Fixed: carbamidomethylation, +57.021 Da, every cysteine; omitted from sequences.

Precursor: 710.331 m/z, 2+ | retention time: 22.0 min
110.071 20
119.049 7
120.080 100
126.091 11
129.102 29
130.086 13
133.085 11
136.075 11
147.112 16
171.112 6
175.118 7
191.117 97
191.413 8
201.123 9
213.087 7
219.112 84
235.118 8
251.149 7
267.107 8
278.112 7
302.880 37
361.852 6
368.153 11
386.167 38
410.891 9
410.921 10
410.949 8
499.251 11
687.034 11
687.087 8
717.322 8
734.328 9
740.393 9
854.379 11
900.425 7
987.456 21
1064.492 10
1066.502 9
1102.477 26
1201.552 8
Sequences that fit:
#1 AFVDSCLQLHET (secure)
PTMs: only the fixed ones | Chemical formula: C61H94N16O21S | Theoretical neutral mass: 1418.6500 Da | Bond coverage: 7 of 11 | From protein: Long-chain specific acyl-CoA dehydrogenase, mitochondrial (Acadl, P51174) | Termini: one end was not made by the enzyme | Order not fixed by the main ion series: A1-F2, L7-Q8, H10-T12
Assigned peaks:
ion	m/z
H immonium	110.071
F immonium	120.080
a2	191.117
b2	219.112
internal LH	251.149
internal HE	267.107
y3-H2O	368.153
y3	386.167
y4	499.251
y6	740.393
y7	900.425
y8	987.456
y9	1102.477
y10	1201.552

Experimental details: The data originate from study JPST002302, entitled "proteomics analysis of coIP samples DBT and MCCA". The material is from Mus musculus. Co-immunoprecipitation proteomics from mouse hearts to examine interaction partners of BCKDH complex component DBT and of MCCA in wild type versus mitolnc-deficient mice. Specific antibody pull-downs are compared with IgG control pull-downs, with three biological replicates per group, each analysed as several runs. Conditions of this sample: genotype: wild type; treatment: IgG control pull-down. Enzyme: trypsin. The spectra come from Q Exactive, and fragmentation was by HCD.